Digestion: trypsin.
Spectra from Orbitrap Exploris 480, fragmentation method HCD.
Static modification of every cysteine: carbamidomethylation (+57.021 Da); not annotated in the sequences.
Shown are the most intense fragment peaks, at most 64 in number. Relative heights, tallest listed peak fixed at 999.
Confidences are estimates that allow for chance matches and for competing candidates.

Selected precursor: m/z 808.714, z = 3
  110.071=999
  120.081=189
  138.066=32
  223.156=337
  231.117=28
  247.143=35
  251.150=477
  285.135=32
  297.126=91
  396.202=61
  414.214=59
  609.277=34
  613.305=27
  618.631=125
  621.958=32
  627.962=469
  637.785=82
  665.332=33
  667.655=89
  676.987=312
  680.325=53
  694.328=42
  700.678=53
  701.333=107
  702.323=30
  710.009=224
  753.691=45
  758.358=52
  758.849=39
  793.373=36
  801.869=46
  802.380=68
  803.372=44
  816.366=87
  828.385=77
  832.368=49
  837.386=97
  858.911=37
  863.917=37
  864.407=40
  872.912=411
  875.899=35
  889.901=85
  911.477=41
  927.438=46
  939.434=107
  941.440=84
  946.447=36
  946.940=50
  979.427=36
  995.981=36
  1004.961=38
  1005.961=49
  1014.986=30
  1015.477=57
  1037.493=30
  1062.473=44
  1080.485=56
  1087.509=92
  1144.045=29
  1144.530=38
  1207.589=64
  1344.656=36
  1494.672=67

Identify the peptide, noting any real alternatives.
HLYTADMFTHGIQSAAHFVMF
Assignment confidence: 0.99
Lower-ranked matches: none in contention

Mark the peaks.
110.07 (imm(H)), 120.08 (imm(F)), 223.16 (a2), 231.12 (internal VM), 247.14 (internal FV), 251.15 (b2), 285.14 (internal HF), 297.13 (y2), 396.20 (y3), 414.21 (b3), 609.28 (b10 2+), 637.79 (b11 2+), 680.33 (y5), 694.33 (b12 2+), 701.33 (b6), 758.36 (b13 2+), 793.37 (b14-NH3 2+), 801.87 (b14 2+), 828.39 (b15-H2O 2+), 832.37 (b7), 837.39 (b15 2+), 863.92 (b16-H2O 2+), 864.41 (b16-NH3 2+), 872.91 (b16 2+), 941.44 (b17 2+), 946.45 (y17-H2O 2+), 946.94 (y17-NH3 2+), 979.43 (b8), 1005.96 (y18 2+), 1014.99 (b18 2+), 1037.49 (y9), 1062.47 (b9-H2O), 1080.49 (b9), 1087.51 (y19 2+), 1144.05 (y20 2+), 1207.59 (y11), 1344.66 (y12)